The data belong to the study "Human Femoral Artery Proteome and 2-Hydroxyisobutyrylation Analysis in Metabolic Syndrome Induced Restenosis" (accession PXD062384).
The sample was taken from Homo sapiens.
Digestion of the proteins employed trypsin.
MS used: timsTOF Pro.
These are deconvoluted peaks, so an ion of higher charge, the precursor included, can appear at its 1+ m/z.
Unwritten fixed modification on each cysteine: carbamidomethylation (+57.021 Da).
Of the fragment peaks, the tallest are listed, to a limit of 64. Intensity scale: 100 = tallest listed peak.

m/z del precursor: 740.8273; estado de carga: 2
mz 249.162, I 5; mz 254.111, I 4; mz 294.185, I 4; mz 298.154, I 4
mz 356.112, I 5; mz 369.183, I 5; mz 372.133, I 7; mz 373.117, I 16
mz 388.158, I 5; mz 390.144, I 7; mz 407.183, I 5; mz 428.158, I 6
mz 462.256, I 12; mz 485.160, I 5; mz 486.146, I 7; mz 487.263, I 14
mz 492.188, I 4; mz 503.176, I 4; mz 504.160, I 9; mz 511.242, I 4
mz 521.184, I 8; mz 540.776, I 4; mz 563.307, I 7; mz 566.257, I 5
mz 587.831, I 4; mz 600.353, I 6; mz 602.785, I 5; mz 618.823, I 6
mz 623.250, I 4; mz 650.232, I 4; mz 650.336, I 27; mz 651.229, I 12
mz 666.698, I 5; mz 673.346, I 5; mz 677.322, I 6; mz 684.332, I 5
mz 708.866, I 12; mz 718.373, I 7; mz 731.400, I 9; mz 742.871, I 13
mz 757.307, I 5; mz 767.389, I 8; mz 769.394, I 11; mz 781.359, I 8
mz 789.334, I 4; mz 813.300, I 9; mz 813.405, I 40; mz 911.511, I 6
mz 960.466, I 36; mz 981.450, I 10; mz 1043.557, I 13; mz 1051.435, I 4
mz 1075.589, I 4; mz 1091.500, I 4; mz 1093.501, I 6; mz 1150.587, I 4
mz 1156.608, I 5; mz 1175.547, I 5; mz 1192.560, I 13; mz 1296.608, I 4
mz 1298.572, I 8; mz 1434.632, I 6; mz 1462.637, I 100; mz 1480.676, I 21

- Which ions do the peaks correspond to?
  462.256 (y4) | 563.307 (y5) | 650.336 (y6) | 813.405 (y7) | 960.466 (y8) | 1091.500 (y9) | 1192.560 (y10) | 390.144 (b3) | 521.184 (b4) | 372.133 (b3-H2O) | 373.117 (b3-NH3) | 503.176 (b4-H2O) | 504.160 (b4-NH3) | 651.229 (b5-NH3) | 813.300 (b6-H2O)

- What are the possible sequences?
  QCTMFYSTSN[Deamidated]IK
Probability correct: 0.90